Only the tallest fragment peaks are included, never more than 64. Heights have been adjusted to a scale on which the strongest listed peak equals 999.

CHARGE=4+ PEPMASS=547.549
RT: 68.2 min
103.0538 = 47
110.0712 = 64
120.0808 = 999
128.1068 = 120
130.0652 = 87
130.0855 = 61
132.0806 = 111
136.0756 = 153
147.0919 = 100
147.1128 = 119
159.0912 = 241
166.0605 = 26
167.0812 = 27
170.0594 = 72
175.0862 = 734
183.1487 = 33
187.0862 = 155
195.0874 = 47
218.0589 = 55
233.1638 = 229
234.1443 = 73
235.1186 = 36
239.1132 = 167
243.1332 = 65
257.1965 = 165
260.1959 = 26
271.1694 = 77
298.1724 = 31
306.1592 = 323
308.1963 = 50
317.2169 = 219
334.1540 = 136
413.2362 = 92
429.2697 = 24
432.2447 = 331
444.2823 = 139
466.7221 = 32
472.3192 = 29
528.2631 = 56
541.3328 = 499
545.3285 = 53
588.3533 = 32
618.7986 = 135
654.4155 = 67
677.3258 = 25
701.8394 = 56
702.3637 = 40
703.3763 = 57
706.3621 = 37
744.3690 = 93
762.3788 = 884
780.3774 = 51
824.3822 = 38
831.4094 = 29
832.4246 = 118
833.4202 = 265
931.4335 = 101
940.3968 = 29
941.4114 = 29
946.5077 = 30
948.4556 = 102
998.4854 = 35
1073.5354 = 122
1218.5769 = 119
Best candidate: THKPHLEETYPSILPPISK - 90%
Modifications: none; Monoisotopic mass: 2186.1736 Da; Matched intensity: 23%; Measured neutral mass: 2186.167 Da; Order not fixed by the main ion series: T1-H2, K3-T9, P11-I13, P16-I17
Ion assignments:
imm H	110.07
y1-NH3	130.09
imm Y	136.08
y1	147.11
y2	234.14
b2	239.11
y5^2+	271.17
internal LPP	308.20
y4	444.28
b9-H2O^2+	528.26
y5	541.33
b10^2+	618.80
y6	654.42
b12-H2O^2+	701.84
b9	1073.54
b10-H2O	1218.58

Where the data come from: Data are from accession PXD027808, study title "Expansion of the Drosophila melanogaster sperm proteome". Taxonomy: Drosophila melanogaster. Sample details: strain: w1118; material: sperm from seminal vesicles; time: 7 days old; medium: cornmeal medium. The proteins had been digested by trypsin. Instrument = Q Exactive.